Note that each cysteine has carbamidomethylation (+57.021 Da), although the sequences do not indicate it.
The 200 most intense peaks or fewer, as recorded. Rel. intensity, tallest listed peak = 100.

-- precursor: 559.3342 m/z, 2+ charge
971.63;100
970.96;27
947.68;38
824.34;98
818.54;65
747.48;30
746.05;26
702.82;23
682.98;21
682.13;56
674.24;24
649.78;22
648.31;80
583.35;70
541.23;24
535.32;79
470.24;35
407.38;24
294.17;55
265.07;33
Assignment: GIEAVLQLFK (firm, 99%)
Mods: none | Calculated monoisotopic mass: 1116.6543 Da | Error: -0.4 ppm | Bond coverage: 8 of 9 | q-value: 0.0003 | Measured neutral mass: 1116.654 Da | Order taken from the database: G1-I2
Annotated peaks: {"971.63": "b9", "824.34": "b8", "648.31": "y5", "535.32": "y4", "583.35": "b6", "818.54": "y7", "294.17": "y2", "947.68": "y8", "470.24": "b5", "747.48": "y6", "407.38": "y3"}

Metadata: This one is from Oryza sativa. Shotgun proteogenomics of undifferentiated cultured rice cells to build a proteome database that maps peptides to the rice genome and finds novel gene features. Tryptic digests were analysed unfractionated or after strong cation exchange or isoelectric focusing fractionation. Tryptic digests of cultured rice cell proteins, optionally fractionated by SCX or IEF; nanoLC-MS/MS on an LTQ Orbitrap hybrid ion trap-orbitrap. The sample: material: undifferentiated cultured cells; extract: tryptic digest. Proteolysis was carried out with trypsin. Instrument: LTQ Orbitrap. Fragment tolerance: 0.5 m/z.